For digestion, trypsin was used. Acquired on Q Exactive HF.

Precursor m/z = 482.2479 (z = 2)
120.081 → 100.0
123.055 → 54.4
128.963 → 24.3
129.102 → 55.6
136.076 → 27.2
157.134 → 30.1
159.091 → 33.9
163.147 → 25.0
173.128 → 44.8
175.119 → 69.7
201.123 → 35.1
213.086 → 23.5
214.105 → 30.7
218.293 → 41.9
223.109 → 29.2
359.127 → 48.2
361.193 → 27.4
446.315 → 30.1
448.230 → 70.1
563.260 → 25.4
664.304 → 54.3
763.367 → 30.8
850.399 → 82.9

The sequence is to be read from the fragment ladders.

The precursor ion at m/z 482.2479 carries charge 2+, so its neutral mass is 962.481 Da.

From the C-terminus, the y series, with water plus one proton (19.018) as its origin:
y1 175.119: +156.101 = R
y2 361.193: +186.074 = W
y3 448.230: +87.037 = S
y4 563.260: +115.030 = D
y5 664.304: +101.044 = T
y6 763.367: +99.063 = V
y7 850.399: +87.032 = S
Step from the final y ion to the whole peptide (MH+): 113.09 = L/I

Record: peptide ISVTDSWR, matched; mass 962.482 Da, calculated. The ladders do not distinguish L from I.

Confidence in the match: 0.99
Peak identities:
175.119: y1+
361.193: y2+
448.230: y3+
563.260: y4+
664.304: y5+
763.367: y6+
850.399: y7+
201.123: b2+
173.128: a2+
159.091: imm. W